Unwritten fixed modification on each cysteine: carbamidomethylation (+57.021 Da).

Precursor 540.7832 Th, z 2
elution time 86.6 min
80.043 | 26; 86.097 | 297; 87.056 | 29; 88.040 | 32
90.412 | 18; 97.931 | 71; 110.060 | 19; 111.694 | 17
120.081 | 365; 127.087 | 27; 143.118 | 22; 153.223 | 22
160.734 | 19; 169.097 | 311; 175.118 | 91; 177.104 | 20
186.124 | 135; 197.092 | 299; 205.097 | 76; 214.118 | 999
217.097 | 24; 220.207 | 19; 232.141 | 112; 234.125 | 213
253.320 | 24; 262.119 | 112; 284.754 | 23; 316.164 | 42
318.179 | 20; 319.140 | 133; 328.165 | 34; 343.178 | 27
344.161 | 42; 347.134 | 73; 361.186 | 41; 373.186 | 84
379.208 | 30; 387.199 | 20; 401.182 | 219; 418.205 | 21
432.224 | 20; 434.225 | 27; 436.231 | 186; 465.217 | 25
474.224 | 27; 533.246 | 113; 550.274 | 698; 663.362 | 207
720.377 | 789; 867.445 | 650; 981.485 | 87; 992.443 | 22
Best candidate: VNFGINGFGR
Est. probability: 99%
Calculated monoisotopic mass: 1079.5512 Da
Share of listed intensity explained: 86%
Bonds covered: 9 of 9
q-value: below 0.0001
Protein match: Glyceraldehyde-3-phosphate dehydrogenase (NEMVEDRAFT_v1g243086, A7S5Y2)
Protein positions: 2-11
Protein's organism: Nematostella vectensis
Neutral mass: 1079.552 Da
Fragment matches: {"214.118": "b2", "720.377": "y7", "550.274": "y5", "867.445": "y8", "120.081": "imm(F)", "197.092": "b2-NH3", "86.097": "imm(L/I)", "401.182": "b4-NH3", "234.125": "internal NF-CO", "663.362": "y6", "436.231": "y4", "186.124": "a2", "319.140": "internal NFG", "533.246": "y5-NH3", "262.119": "internal NF", "232.141": "y2", "175.118": "y1", "981.485": "y9", "205.097": "internal FG", "344.161": "b3-NH3", "361.186": "b3", "379.208": "y3", "87.056": "imm(N)", "434.225": "y8(2+)", "343.178": "b3-H2O", "418.205": "b4", "318.179": "internal FGI", "432.224": "internal NFGI"}

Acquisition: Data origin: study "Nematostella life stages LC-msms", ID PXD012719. This one is from Nematostella vectensis. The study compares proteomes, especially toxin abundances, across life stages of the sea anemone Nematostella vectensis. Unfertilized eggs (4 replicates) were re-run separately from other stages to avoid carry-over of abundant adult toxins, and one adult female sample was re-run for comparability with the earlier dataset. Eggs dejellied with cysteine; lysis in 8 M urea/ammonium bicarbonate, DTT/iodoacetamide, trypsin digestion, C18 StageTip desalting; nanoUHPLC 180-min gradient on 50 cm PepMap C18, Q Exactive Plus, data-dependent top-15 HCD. Digest: trypsin. Tandem mass spectra were obtained by HCD.